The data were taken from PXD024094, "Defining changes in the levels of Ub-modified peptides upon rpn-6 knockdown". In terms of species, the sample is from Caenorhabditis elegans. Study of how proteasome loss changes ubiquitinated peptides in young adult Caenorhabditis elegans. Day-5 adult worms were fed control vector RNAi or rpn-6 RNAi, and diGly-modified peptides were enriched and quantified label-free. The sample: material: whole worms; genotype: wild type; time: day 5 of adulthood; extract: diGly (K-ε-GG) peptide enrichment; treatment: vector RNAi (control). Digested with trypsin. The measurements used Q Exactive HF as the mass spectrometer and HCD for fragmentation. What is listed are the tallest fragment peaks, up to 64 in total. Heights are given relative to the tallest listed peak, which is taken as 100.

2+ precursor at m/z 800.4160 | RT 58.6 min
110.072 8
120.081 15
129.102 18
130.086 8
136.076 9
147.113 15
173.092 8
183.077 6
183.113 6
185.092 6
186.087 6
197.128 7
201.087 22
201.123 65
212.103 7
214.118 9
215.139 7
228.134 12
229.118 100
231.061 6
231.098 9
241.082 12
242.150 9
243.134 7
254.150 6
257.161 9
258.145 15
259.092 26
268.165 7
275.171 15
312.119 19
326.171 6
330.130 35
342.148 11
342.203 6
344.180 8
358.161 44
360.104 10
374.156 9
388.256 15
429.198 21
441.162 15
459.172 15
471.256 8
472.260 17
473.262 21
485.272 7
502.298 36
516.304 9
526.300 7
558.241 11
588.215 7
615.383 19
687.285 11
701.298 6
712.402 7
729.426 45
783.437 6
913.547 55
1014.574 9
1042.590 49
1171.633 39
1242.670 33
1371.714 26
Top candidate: VEEAEELANLNLQK
Conf.: confident, 99%
Other candidates: none found
Formula: C68H114N18O26; Calculated mass: 1598.8152 Da; Precursor error: +1.4 ppm; Bond coverage: 11 of 13; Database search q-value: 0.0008; Source protein: Myosin-4 (unc-54, P02566); Protein's organism: Caenorhabditis elegans
Assigned peaks: y(1) 147.113; y(2) 275.171; y(3) 388.256; y(4) 502.298; y(5) 615.383; y(6) 729.426; y(8) 913.547; y(9) 1042.590; y(10) 1171.633; y(11) 1242.670; y(12) 1371.714; b(2) 229.118; b(3) 358.161; b(4) 429.198; b(5) 558.241; b(6) 687.285; y(1)-18 129.102; y(1)-17 130.086; y(2)-18 257.161; y(2)-17 258.145; y(4)-17 485.272; y(6)-17 712.402; y(7)-17 783.437; a(2) 201.123; internal-EA-28 173.092; internal-EA-18 183.077; internal-AN 186.087; internal-EA 201.087; internal-EL-28 215.139; internal-NL 228.134; internal-EE-28 231.098; internal-EE-18 241.082; internal-LQ 242.150; internal-EL 243.134; internal-EE 259.092; internal-EEA-18 312.119; internal-EEA 330.130; internal-EEAE 459.172